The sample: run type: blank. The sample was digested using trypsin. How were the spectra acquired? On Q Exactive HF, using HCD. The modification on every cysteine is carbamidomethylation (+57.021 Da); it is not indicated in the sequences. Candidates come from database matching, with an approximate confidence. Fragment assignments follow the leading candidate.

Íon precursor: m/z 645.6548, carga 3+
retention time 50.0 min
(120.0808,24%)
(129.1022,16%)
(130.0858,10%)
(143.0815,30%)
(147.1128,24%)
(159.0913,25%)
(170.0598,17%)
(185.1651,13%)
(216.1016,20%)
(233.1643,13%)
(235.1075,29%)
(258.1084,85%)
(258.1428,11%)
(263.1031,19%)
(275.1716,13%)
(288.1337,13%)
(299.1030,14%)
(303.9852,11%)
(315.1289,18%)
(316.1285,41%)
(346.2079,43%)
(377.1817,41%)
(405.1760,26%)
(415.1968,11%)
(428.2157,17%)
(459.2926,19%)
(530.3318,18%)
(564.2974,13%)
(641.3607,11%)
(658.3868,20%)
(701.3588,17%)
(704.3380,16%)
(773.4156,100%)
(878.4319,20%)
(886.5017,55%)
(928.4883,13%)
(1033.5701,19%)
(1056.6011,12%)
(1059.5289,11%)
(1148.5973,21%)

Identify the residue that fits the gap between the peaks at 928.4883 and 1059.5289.
That is a gap of 131.0406, so it matches methionine (M) (residue mass 131.0405).

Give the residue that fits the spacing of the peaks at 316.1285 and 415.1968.
Measured gap 99.0683 versus residue mass 99.0684: a match to valine (V).

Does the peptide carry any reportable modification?
Modifications to report: none.

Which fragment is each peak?
b2 = 316.1285, imm(W) = 159.0913, y1 = 147.1128, y7 = 701.3588, y13++ = 704.3380, y1-H2O = 129.1022, a2 = 288.1337, y6 = 564.2974, y9 = 928.4883, y10 = 1059.5289, b3 = 415.1968, y1-NH3 = 130.0858

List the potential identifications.
WEVIANYMNIHSSSGVK (confident)

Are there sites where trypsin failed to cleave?
Missed sites: 0.

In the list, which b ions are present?
b2 and b3.